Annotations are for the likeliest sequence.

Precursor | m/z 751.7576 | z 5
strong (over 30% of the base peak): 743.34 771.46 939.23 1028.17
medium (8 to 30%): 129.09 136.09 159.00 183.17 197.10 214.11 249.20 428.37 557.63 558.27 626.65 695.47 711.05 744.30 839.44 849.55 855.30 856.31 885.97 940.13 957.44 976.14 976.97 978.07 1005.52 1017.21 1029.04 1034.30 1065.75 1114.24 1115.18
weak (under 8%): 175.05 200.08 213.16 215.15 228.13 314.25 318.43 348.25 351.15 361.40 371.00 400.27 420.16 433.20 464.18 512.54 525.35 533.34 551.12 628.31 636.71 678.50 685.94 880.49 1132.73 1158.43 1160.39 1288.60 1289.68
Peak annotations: y1 = 175.05; y3 = 400.27; y5 = 558.27; y6 = 695.47; y6++ = 348.25; y8 = 839.44; y8++ = 420.16; y17++ = 939.23; y17+++ = 626.65; y19++ = 1017.21; y20+++ = 711.05; y21++ = 1114.24; y21+++ = 743.34; y28+++ = 1028.17; b2 = 214.11; b3 = 361.40; b4 = 464.18; b7 = 771.46; b2-NH3 = 197.10; a5 = 533.34; y20++ or y29+++ = 1065.75; imm Y = 136.09; imm W = 159.00
Likeliest peptide: VNFCPLPPEHCYQPPGVPEDRGPTWVGSHGTPQR (90%)
PTMs: none
Formula: C167H244N48O48S2
Calculated mass: 3753.7569 Da
Bond coverage: 14 of 33
From protein: Thyroid receptor-interacting protein 6 (Trip6, Q9Z1Y4)
Location: 44-77
Observed mass: 3753.752 Da
Order not fixed by the main ion series: V1-N2, P5-L6, P8-Q13, G16-V17, P18-V26, G27-S28, G30-T31, P32-Q33

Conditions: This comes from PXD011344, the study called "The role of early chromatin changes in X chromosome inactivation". The sample is from Mus musculus. Experimental condition: strain: TX1072 female embryonic stem cell line or derived clone; material: embryonic stem cell nuclear extract; extract: anti-FLAG immunoprecipitation, on-bead digest. The protein sample was treated with trypsin for digestion. The peptide ions were fragmented by HCD; the mass spectrometer was Orbitrap Fusion. MS2 resolution: low (0.5 m/z tolerance).